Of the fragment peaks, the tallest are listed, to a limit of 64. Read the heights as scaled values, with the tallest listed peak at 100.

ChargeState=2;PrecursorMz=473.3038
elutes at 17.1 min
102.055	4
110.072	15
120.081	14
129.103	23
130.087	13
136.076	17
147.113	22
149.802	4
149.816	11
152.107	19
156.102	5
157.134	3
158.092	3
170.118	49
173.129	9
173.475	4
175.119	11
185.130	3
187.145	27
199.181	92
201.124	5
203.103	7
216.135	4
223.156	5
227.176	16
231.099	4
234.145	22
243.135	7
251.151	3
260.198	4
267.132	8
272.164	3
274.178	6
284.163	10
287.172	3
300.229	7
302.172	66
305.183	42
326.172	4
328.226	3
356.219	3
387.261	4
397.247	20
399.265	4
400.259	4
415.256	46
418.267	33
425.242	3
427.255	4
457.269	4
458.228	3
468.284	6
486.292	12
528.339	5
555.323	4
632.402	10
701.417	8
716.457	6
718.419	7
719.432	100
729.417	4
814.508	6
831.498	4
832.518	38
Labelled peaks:
147.113 y1
234.145 y2
305.183 y3
418.267 y4
632.402 y5
719.432 y6
832.518 y7
227.176 b2
528.339 b4
129.103 y1-H2O
130.087 y1-NH3
216.135 y2-H2O
287.172 y3-H2O
400.259 y4-H2O
201.124 y4-NH3++
701.417 y6-H2O
814.508 y7-H2O
199.181 a2
157.134 int(IA-CO)
185.130 int(IA)
272.164 int(IAS)
274.178 int(SK[hydroxyisobutyryl]-CO)
284.163 int(SK[hydroxyisobutyryl]-H2O)
300.229 int(K[hydroxyisobutyryl]I-CO)
302.172 int(SK[hydroxyisobutyryl])
328.226 int(K[hydroxyisobutyryl]I)
397.247 int(LSK[hydroxyisobutyryl]-H2O)
399.265 int(K[hydroxyisobutyryl]IA)
415.256 int(LSK[hydroxyisobutyryl])
486.292 int(SK[hydroxyisobutyryl]IA)
Candidate: ILSK[hydroxyisobutyryl]IASK, 0.90
Modified residues: hydroxyisobutyrylation on K4 | Calculated mass: 944.5906 Da | Error: +2.6 ppm | Cleavages seen: 7 of 7 | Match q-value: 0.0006 | Species: Mus musculus | Neutral mass: 944.593 Da

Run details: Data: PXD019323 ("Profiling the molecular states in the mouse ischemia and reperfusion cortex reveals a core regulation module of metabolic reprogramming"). The specimen is from Mus musculus. Cleavage enzyme: trypsin. The measurements used Q Exactive Plus as the mass spectrometer and HCD for fragmentation.